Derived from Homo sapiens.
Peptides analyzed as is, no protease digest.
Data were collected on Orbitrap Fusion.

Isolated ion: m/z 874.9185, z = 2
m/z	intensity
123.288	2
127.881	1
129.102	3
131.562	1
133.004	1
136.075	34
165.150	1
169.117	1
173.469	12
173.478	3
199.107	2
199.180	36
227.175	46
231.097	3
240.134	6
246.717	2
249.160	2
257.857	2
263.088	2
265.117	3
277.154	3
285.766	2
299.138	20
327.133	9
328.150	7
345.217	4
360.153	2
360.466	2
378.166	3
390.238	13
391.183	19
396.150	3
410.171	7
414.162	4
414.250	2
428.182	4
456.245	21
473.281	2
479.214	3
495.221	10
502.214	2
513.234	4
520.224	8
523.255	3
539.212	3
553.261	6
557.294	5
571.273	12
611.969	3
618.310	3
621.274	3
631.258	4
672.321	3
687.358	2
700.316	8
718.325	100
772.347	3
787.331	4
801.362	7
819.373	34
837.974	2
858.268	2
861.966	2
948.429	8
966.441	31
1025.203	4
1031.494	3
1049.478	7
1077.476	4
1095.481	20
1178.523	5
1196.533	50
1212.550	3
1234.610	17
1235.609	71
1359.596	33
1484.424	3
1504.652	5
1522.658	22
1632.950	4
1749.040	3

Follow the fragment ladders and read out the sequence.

The 2+ precursor at m/z 874.9185 corresponds to a neutral mass of 1747.822 Da.

Take water plus a proton (19.018) as the start and read the y series from the C-terminus:
y2 263.088: +244.070 = a gap that could be D + E, or M(+15.99) + P
y3 391.183: +128.095 = K
y4 520.224: +129.041 = E
y5 621.274: +101.050 = T
y6 718.325: +97.051 = P
y7 819.373: +101.048 = T
y8 966.441: +147.068 = F
y9 1095.481: +129.040 = E
y10 1196.533: +101.052 = T
y11 1359.596: +163.063 = Y
y12 1522.658: +163.062 = Y
What is left from the last y ion to MH+: 226.17 = perhaps L/I + L/I

b series, N-terminal end first, starting from the mass of a proton (1.007):
b2 227.175: +226.168 = perhaps L/I + L/I
b3 390.238: +163.063 = Y

So far the sequence reads {226.168}YYTEFTPTEK{244.070}, with masses in place of the unread parts.

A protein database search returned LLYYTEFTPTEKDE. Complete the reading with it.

The gap of 226.168 is LL, calculated 226.168.
The gap of 244.070 is DE, calculated 244.070.
Whole peptide: calculated 1747.819 Da, measured 1747.822.

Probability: 99%
Fragment assignments: 136.075 [Imm-Y]; 199.107 [internal-TP]; 199.180 [a2]; 227.175 [b2]; 231.097 [internal-TE]; 249.160 [internal-LY-CO]; 263.088 [y2]; 265.117 [internal-YT]; 277.154 [internal-LY]; 299.138 [internal-YY-CO]; 327.133 [internal-YY]; 328.150 [internal-PTE]; 360.153 [internal-TEF-H2O]; 378.166 [internal-TEF]; 390.238 [b3]; 391.183 [y3]; 410.171 [internal-YYT-H2O]; 428.182 [internal-YYT]; 456.245 [internal-PTEK]; 479.214 [internal-TEFT]; 502.214 [y4-H2O]; 520.224 [y4]; 571.273 [internal-PTEKD]; 621.274 [y5]; 700.316 [y6-H2O]; 718.325 [y6]; 801.362 [y7-H2O]; 819.373 [y7]; 948.429 [y8-H2O]; 966.441 [y8]; 1077.476 [y9-H2O]; 1095.481 [y9]; 1178.523 [y10-H2O]; 1196.533 [y10]; 1359.596 [y11]; 1504.652 [y12-H2O]; 1522.658 [y12]